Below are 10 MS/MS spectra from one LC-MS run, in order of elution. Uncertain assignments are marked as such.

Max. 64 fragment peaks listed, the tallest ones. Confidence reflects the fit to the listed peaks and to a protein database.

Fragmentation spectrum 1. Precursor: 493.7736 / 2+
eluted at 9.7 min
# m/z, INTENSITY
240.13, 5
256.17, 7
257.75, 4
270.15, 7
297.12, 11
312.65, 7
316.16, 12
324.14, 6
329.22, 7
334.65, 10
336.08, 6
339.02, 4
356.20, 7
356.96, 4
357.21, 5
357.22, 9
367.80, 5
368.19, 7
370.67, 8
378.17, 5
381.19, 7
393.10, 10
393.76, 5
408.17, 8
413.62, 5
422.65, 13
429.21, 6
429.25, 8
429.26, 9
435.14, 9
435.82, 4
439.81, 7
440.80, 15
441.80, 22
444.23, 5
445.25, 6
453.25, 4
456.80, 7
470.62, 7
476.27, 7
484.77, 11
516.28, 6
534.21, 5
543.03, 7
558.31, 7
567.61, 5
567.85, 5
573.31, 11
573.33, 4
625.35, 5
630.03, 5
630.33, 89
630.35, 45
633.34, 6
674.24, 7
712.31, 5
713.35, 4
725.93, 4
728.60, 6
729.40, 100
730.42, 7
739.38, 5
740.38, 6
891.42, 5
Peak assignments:
- y4, 445.25
- y5, 516.28
- y6, 573.31
- y7, 630.33
- y8, 729.40
- y9++, 429.25
- b3, 357.21
- b2-H2O, 240.13
- b5-H2O, 453.25
- a3, 329.22
- prec-H2O++, 484.77
Best candidate: EKVGGAAQAR
Estimated probability: 0.99
Not ruled out: nothing close
Formula: C40H71N15O14
Share of listed intensity explained: 38%
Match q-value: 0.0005
Protein's organism: Caulobacter vibrioides
Residues whose order the peaks leave open: A7-R10

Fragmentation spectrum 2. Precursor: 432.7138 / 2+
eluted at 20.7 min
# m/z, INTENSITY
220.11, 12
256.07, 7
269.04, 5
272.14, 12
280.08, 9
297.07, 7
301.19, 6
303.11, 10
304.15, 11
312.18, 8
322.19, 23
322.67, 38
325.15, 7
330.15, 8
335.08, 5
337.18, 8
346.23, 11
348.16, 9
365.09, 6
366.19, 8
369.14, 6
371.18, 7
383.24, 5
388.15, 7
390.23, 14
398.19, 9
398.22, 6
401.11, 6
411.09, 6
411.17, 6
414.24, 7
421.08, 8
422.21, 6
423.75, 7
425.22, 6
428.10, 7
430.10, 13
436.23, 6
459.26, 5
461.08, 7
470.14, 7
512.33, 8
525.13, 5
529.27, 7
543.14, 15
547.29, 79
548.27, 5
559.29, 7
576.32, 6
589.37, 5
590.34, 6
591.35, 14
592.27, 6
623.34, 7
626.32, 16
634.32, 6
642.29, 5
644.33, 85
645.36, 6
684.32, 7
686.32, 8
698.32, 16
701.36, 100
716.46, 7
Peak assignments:
- y5, 547.29
- y6, 644.33
- y6++, 322.67
- y7, 701.36
- y4-H2O, 414.24
- y5-H2O, 529.27
- y6-H2O, 626.32
Best candidate: YGPDSIGR
Estimated probability: 0.90
Not ruled out: nothing close
Formula: C37H57N11O13
Share of listed intensity explained: 42%
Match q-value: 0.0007
Protein's organism: Caulobacter vibrioides
Residues whose order the peaks leave open: D4-R8

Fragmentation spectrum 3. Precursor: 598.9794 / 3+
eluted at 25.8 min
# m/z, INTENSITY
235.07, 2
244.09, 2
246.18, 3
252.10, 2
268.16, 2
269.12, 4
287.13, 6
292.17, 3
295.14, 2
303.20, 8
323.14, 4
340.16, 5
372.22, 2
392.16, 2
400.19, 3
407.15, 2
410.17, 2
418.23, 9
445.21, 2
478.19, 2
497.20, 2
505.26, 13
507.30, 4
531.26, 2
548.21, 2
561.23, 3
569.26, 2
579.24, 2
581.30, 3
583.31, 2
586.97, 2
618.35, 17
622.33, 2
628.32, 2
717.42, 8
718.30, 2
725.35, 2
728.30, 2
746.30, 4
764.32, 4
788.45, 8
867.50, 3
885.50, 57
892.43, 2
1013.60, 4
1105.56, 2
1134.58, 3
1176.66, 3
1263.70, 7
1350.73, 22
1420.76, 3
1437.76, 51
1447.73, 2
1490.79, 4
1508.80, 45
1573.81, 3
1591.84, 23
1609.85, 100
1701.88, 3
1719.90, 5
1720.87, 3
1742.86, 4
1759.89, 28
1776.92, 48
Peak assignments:
- y5, 618.35
- y10, 1263.70
- y11, 1350.73
- b4, 445.21
Best candidate: [Acetyl]-MASLSNLDRFKSDLR
Estimated probability: 0.40
Not ruled out: nothing close

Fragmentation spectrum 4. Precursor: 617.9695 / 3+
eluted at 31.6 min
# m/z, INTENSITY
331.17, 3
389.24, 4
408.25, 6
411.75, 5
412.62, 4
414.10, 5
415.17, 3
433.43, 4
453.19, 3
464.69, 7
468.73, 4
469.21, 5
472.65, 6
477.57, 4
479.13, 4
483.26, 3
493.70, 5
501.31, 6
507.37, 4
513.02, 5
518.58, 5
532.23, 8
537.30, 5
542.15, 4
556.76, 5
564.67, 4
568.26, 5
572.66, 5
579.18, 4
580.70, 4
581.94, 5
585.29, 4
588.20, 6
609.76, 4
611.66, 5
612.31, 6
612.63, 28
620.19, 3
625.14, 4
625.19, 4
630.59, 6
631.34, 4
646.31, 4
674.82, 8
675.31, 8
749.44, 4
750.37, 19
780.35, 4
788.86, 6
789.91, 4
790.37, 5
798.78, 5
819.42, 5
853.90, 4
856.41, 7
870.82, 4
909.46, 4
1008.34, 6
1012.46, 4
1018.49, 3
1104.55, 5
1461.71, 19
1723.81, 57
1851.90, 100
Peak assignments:
- y11++, 646.31
- y12++, 674.82
- y13, 1461.71
- y14++, 788.86
- y15, 1723.81
- y5-NH3, 675.31
- y14-NH3++, 780.35
- y15-NH3++, 853.90
- prec-NH3+++, 612.31
- prec, 1851.90
Best candidate: KFDLGQIDADGRETMR
Estimated probability: 0.90
Not ruled out: nothing close
Formula: C77H126N24O27S
Share of listed intensity explained: 43%
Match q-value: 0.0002
Protein's organism: Caulobacter vibrioides
Residues whose order the peaks leave open: Q6-R16

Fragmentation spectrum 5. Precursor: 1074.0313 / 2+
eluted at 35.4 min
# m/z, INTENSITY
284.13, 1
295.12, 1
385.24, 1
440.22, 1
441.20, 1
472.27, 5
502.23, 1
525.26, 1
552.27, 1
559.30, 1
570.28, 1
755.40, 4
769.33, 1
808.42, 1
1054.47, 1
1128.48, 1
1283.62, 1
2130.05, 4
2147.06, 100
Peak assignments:
- y4, 472.27
- y7, 755.40
- y5-NH3, 570.28
- b5-NH3, 440.22
- prec, 2147.06
Best candidate: NLSAAELAHIEQDPADPVEK
Estimated probability: 0.60
Not ruled out: nothing close

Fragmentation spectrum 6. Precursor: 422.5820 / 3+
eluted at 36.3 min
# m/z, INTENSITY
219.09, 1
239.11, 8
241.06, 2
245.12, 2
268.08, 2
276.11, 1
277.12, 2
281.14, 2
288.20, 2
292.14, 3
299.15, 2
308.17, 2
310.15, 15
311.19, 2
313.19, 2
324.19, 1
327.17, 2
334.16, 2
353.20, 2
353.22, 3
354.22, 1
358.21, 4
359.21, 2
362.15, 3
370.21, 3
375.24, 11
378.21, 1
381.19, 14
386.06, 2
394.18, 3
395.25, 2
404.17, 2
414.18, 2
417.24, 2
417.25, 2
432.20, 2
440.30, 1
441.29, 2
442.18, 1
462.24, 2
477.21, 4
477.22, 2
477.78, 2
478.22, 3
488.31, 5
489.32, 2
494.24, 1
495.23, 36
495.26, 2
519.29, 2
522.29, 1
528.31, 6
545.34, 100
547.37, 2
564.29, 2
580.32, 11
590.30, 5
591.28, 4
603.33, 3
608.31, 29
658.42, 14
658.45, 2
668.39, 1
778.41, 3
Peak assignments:
- y2, 288.20
- y3, 375.24
- y4, 488.31
- y5, 545.34
- y6, 658.42
- b2, 239.11
- b3, 310.15
- b4, 381.19
- b5, 495.23
- b6, 608.31
- b8, 778.41
- y3-NH3, 358.21
- y5-NH3, 528.31
- b3-H2O, 292.14
- b5-H2O, 477.22
- b6-H2O, 590.30
- b6-NH3, 591.28
- internal AANI, 370.21
- internal HAAN, 394.18
Best candidate: THAANILGISIR
Estimated probability: 0.99
Not ruled out: nothing close
Formula: C55H96N18O16
Share of listed intensity explained: 74%
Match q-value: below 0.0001
Protein's organism: Caulobacter vibrioides
Residues whose order the peaks leave open: T1-H2, I11-R12

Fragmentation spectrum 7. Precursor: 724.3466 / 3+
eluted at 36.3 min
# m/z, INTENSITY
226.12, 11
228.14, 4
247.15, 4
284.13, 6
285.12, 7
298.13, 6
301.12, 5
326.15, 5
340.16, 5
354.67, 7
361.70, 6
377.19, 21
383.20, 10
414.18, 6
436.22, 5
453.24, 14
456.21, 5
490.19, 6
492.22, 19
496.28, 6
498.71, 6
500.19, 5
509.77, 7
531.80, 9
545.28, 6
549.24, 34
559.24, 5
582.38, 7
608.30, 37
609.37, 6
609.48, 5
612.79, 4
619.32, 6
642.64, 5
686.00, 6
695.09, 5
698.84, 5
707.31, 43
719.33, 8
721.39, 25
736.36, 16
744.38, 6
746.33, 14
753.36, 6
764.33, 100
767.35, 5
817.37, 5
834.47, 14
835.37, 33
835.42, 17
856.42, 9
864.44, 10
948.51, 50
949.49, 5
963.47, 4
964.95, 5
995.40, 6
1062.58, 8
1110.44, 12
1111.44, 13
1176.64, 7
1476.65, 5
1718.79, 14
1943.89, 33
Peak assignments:
- y3, 377.19
- y4, 492.22
- y5, 549.24
- y7, 707.31
- y8, 764.33
- y9, 835.37
- y10, 995.40
- y11, 1110.44
- y17, 1718.79
- y19, 1943.89
- b2, 228.14
- b4, 453.24
- b7, 736.36
- b8, 835.42
- b9, 948.51
- b11, 1176.64
- y8-H2O, 746.33
- y9-H2O, 817.37
- b4-NH3, 436.22
- b7-NH3, 719.33
- internal PQ, 226.12
- internal PGE, 284.13
- internal NPQ, 340.16
- internal PQPGEV, 608.30
- y11 isotope, 1111.44
Best candidate: LNPQPGEVIIDC[Carbamidomethyl]AGGTGDMAR
Estimated probability: 0.99
Not ruled out: nothing close
Formula: C89H147N27O32S2
Share of listed intensity explained: 67%
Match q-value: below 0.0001
Protein's organism: Caulobacter vibrioides
Residues whose order the peaks leave open: L1-N2, P3-Q4, P5-E7, G15-T16, M19-R21

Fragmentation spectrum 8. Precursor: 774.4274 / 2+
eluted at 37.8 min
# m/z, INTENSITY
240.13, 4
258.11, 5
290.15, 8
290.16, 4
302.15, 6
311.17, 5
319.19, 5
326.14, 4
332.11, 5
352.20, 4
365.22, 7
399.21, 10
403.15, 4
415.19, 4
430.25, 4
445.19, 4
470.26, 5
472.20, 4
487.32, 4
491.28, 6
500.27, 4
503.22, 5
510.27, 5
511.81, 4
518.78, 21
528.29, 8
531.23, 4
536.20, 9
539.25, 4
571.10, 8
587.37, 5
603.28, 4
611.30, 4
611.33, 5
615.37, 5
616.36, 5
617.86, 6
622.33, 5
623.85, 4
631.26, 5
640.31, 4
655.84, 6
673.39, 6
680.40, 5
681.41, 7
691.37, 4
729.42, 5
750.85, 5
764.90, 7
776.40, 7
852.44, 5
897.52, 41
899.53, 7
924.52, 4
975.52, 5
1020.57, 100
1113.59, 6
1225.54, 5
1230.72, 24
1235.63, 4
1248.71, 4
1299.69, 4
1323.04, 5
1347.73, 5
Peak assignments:
- y9, 1020.57
- y11, 1230.72
- b5, 528.29
- b5-H2O, 510.27
- a3, 290.16
Best candidate: GM[Oxidation]IPLPPAVHIQMK
Estimated probability: 0.45
Not ruled out: GMIPLPPAVHIQM[Oxidation]K, 0.15

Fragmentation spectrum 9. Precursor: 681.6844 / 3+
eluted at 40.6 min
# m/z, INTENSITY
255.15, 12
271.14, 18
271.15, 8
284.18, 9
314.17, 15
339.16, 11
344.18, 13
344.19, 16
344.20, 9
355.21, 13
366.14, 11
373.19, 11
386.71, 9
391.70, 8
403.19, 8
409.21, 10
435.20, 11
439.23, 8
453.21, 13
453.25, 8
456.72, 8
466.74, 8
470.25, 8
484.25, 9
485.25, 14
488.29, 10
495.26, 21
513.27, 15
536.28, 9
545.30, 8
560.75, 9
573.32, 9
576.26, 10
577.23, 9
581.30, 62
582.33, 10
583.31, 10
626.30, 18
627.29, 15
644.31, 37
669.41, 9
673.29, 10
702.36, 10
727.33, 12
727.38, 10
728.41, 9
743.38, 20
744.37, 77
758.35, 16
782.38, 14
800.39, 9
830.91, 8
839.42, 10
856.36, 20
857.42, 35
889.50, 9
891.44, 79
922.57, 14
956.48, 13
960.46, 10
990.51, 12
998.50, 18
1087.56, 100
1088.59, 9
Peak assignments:
- y3, 355.21
- y4, 484.25
- y5, 581.30
- y6, 744.37
- y7, 891.44
- y8, 990.51
- y9, 1087.56
- b3, 271.14
- b5, 513.27
- b6, 644.31
- b7, 743.38
- b8, 800.39
- b9, 857.42
- b10, 956.48
- y6-NH3, 727.33
- b5-H2O, 495.26
- b6-H2O, 626.30
- b6-NH3, 627.29
- b8-H2O, 782.38
- b9-H2O, 839.42
- internal PEAH, 435.20
Best candidate: QAALEMVGGVPVFYPEAHK
Estimated probability: 0.99
Not ruled out: nothing close
Formula: C94H143N23O26S
Share of listed intensity explained: 57%
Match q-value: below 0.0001
Protein's organism: Caulobacter vibrioides
Residues whose order the peaks leave open: Q1-A3, L4-E5, A17-K19

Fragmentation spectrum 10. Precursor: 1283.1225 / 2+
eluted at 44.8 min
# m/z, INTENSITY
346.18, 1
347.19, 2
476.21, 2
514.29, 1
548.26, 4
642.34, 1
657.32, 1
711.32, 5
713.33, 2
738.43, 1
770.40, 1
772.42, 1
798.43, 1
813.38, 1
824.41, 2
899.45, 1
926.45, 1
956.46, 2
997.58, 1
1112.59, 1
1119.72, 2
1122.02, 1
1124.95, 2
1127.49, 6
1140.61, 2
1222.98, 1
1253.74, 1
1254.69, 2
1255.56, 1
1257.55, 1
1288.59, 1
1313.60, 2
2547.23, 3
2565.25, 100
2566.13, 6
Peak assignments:
- y4, 346.18
- y6, 548.26
- y7, 711.32
- y8, 824.41
- y11, 1127.49
- y12, 1255.56
- y14++, 713.33
- b5, 514.29
- b6, 642.34
- b8, 770.40
- b9, 899.45
- b11, 1140.61
- a11, 1112.59
- prec, 2565.25
Best candidate: TILGEQGAEQLLGQGDMLYMAGGGR
Estimated probability: 0.90
Not ruled out: nothing close
Formula: C108H177N31O37S2
Share of listed intensity explained: 79%
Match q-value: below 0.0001
Protein's organism: Caulobacter vibrioides
Residues whose order the peaks leave open: T1-E5, G7-A8, Q10-L11, L12-G13, G15-M17, M20-A21, G22-R25

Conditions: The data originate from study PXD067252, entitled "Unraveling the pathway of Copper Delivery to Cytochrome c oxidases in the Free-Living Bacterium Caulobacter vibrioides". The sample was obtained from Caulobacter vibrioides NA1000. Experimental condition: strain: NA1000; material: whole cells. The protein sample was treated with trypsin for digestion. What were the spectra measured on? timsTOF Pro.